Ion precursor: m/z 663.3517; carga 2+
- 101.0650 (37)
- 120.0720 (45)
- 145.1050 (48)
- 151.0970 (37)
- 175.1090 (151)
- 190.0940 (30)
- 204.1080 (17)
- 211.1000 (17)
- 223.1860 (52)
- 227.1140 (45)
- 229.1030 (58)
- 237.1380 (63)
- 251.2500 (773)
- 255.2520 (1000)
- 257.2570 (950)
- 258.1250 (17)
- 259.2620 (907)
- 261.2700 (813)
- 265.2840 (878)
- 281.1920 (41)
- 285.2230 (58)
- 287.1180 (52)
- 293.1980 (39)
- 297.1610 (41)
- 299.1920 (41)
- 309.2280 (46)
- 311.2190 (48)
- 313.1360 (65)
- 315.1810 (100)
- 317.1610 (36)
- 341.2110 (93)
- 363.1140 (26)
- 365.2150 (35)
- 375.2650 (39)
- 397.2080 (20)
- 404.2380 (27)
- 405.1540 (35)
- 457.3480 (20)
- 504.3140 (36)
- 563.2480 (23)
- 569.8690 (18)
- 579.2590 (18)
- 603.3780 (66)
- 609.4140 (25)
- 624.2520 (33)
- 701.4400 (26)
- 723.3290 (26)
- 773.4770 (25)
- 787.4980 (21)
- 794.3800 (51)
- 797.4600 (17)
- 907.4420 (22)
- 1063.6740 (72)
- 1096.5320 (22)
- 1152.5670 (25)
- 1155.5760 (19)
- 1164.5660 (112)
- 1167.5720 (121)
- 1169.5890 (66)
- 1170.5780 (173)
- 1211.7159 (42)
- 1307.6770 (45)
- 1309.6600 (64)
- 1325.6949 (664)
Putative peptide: (+304.21)-NLAVAMC(+57.02)SR - 90%
Modifications: a TMTpro tag on the N-terminus and carbamidomethylation on C7
Molecular formula: C48[13C]7H97N15[15N]2O16S2
Bond coverage: 5 of 8
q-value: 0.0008
From protein: Proteasome (prosome, macropain) assembly chaperone 4 (Psmg4, G3GZ09)
Residues: 49-57
Species: Cricetulus griseus
Precursor neutral mass: 1324.689 Da
Peaks accounted for:
y3-NH3 405.1540
b3 603.3780
y5 624.2520
y6 723.3290
b5 773.4770
y7 794.3800
y8 907.4420
precursor 1325.6949

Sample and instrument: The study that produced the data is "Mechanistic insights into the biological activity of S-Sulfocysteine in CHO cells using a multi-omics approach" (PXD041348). Material from Cricetulus griseus was analysed. Experimental condition: run type: fraction series; strain: CHO-K1 GS; material: cells; extract: tryptic peptides, high pH reversed-phase fraction; fraction: fraction 4. Enzyme: trypsin. The experiment used timsTOF Pro as its mass spectrometer.